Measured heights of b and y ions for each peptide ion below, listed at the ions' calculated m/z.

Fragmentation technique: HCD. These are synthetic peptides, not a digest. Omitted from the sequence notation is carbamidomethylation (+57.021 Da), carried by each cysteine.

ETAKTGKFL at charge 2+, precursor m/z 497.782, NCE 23
132.102 176 y(1)
231.098 241 b(2)
279.170 999 y(2)
382.737 318 y(7)++
432.235 867 b(8)++
433.261 406 y(8)++
464.287 165 y(4)
531.277 110 b(5)
565.334 406 y(5)
693.429 274 y(6)
716.394 768 b(7)
764.466 593 y(7)
863.462 121 b(8)

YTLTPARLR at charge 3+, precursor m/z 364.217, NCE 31
175.119 220 y(1)
258.174 10 y(4)++
265.118 60 b(2)
288.203 50 y(2)
306.701 779 y(5)++
357.224 470 y(6)++
413.767 699 y(7)++
464.290 999 y(8)++
515.341 30 y(4)
612.394 370 y(5)
713.442 100 y(6)

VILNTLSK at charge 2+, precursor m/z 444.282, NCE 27
147.113 20 y(1)
213.160 250 b(2)
234.145 60 y(2)
347.229 30 y(3)
394.747 20 y(7)++
448.277 50 y(4)
562.320 140 y(5)
675.404 999 y(6)
788.488 140 y(7)

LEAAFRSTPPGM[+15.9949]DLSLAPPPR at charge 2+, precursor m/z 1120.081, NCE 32
466.277 666 y(4)
850.515 999 y(8)
876.457 166 b(8)
999.017 333 y(19)++
1112.577 166 y(10)
1389.647 166 b(13)

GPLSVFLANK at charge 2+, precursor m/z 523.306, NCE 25
147.113 40 y(1)
155.081 539 b(2)
261.156 100 y(2)
268.166 310 b(3)
332.193 140 y(3)
355.198 160 b(4)
445.277 130 y(4)
446.269 30 y(8)++
454.266 100 b(5)
494.795 180 y(9)++
592.345 569 y(5)
601.334 20 b(6)
691.414 360 y(6)
714.419 20 b(7)
778.446 999 y(7)
785.456 30 b(8)
891.530 380 y(8)

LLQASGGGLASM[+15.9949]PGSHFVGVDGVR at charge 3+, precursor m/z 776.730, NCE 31
175.119 110 y(1)
227.175 280 b(2)
331.209 569 y(3)
355.234 380 b(3)
426.271 90 b(4)
446.236 140 y(4)
513.303 30 b(5)
545.304 30 y(5)
602.326 380 y(6)
613.817 619 y(12)++
687.335 130 y(13)++
701.394 220 y(7)
730.851 290 y(14)++
766.370 370 y(15)++
822.912 110 y(16)++
848.462 320 y(8)
851.422 130 y(17)++
879.933 140 y(18)++
908.444 270 y(19)++
951.960 340 y(20)++
985.521 180 y(9)
987.479 290 y(21)++
1051.508 50 y(22)++
1072.553 60 y(10)
1129.575 70 y(11)
1226.628 999 y(12)
1373.663 60 y(13)
1460.695 70 y(14)
1531.732 40 y(15)

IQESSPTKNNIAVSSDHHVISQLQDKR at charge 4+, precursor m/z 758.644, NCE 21
242.150 250 b(2)
303.214 125 y(2)
550.273 250 b(10)++
606.815 250 b(11)++
607.318 250 y(16)+++
642.333 125 b(12)++
825.421 250 y(14)++
829.774 125 y(22)+++
874.956 375 y(15)++
887.795 250 y(24)+++
910.474 999 y(16)++
930.809 624 y(25)+++

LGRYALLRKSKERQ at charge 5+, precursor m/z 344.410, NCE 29
147.076 110 y(1)
280.661 41 y(4)++
281.161 27 b(5)++
303.178 329 y(2)
324.177 27 y(5)++
327.214 14 b(3)
348.881 55 y(8)+++
386.575 150 y(9)+++
386.908 68 b(10)+++
388.225 82 y(6)++
394.245 55 b(7)++
410.254 82 y(10)+++
432.220 725 y(3)
464.609 96 y(11)+++
466.275 178 y(7)++
516.642 27 y(12)+++
522.817 999 y(8)++
560.315 96 y(4)
561.314 315 b(5)
579.359 534 y(9)++
579.859 315 b(10)++
614.878 178 y(10)++
647.347 110 y(5)
674.398 41 b(6)
696.410 14 y(11)++
775.442 68 y(6)

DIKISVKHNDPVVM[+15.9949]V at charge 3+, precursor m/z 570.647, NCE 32
118.086 160 y(1)
229.118 70 b(2)
265.122 509 y(2)
357.213 70 b(3)
364.190 110 y(3)
461.279 10 b(8)++
470.297 180 b(4)
518.301 60 b(9)++
557.329 40 b(5)
560.311 90 y(5)
575.814 330 b(10)++
624.341 220 b(11)++
656.398 40 b(6)
673.875 999 b(12)++
723.409 759 b(13)++
784.493 20 b(7)
796.927 90 b(14)++
1035.595 10 b(9)
1150.621 80 b(10)

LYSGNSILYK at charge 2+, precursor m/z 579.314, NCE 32
147.113 120 y(1)
277.155 210 b(2)
310.176 220 y(2)
364.187 30 b(3)
423.260 280 y(3)
522.772 20 y(9)++
536.344 50 y(4)
622.283 20 b(6)
623.376 70 y(5)
735.367 40 b(7)
737.419 50 y(6)
794.441 170 y(7)
881.473 999 y(8)
1044.536 210 y(9)